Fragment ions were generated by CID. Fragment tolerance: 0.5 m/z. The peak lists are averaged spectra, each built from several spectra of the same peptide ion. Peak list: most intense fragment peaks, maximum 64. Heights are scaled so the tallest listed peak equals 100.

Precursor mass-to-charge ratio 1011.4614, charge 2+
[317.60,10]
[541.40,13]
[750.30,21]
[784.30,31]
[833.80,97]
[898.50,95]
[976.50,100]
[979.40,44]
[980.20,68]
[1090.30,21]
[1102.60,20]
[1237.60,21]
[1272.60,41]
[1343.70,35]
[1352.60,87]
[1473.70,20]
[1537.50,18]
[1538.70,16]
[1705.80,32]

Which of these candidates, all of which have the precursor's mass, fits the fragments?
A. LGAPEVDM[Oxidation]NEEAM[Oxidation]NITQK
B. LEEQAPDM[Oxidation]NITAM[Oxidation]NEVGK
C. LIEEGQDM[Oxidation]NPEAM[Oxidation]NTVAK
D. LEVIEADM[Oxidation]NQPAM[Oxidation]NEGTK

C. Matched b and y ions per candidate: 2 for A, 0 for B, 12 for C and 1 for D.

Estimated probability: 0.99
Ion assignments:
mz,ion
750.30,y7
833.80,y15^2
898.50,y16^2
976.50,y9
1090.30,y10
1237.60,y11
1272.60,b11
1343.70,b12
1352.60,y12
1473.70,b13-NH3
1537.50,y14
1538.70,y14+i
1705.80,b15